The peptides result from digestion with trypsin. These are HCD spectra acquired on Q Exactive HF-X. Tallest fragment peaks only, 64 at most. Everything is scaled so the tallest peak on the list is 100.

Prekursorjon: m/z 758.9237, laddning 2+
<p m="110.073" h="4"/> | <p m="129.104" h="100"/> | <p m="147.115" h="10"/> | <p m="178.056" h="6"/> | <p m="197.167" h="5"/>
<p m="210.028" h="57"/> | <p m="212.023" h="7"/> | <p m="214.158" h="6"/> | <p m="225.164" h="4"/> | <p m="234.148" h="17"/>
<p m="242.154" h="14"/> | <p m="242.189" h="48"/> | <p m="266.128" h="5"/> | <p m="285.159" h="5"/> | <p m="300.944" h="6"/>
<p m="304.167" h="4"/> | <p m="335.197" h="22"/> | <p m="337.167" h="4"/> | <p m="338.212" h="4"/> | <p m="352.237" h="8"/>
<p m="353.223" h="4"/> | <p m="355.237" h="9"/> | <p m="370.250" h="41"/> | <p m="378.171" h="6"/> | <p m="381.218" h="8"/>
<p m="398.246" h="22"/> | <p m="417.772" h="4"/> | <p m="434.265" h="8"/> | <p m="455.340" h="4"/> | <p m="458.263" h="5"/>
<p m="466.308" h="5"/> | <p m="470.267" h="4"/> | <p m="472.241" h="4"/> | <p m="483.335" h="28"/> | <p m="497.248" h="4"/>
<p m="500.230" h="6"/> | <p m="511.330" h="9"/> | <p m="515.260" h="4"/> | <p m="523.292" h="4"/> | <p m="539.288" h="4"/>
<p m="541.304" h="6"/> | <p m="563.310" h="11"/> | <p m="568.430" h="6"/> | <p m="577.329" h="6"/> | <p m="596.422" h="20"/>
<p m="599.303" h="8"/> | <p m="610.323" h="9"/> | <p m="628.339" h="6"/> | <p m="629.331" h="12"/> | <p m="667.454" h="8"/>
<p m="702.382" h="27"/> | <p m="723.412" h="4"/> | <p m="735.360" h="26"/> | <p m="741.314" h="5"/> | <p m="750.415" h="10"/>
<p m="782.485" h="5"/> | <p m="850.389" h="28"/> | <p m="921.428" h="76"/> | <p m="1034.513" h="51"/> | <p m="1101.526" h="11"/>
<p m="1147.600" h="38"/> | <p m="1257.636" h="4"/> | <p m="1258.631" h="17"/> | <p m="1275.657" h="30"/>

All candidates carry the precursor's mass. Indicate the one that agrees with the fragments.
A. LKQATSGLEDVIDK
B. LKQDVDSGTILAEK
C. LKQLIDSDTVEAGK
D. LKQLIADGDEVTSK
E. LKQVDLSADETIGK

Option D: LKQLIADGDEVTSK. The number of matched b and y ions is 7 for A, 6 for B, 10 for C, 18 for D and 6 for E.

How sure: 99%
Peak labels: 147.115 y1+, 234.148 y2+, 335.197 y3+, 434.265 y4+, 563.310 y5+, 735.360 y7+, 850.389 y8+, 921.428 y9+, 1034.513 y10+, 1147.600 y11+, 1275.657 y12+, 702.382 y13++, 242.189 b2+, 370.250 b3+, 483.335 b4+, 596.422 b5+, 667.454 b6+, 782.485 b7+, 129.104 y1-H2O+, 1257.636 y12-H2O+, 1258.631 y12-NH3+, 629.331 y12-H2O++, 225.164 b2-NH3+, 352.237 b3-H2O+, 353.223 b3-NH3+, 466.308 b4-NH3+, 455.340 a4+, 750.415 parent-NH3++, 214.158 internal QL-CO, 242.154 internal QL, 355.237 internal QLI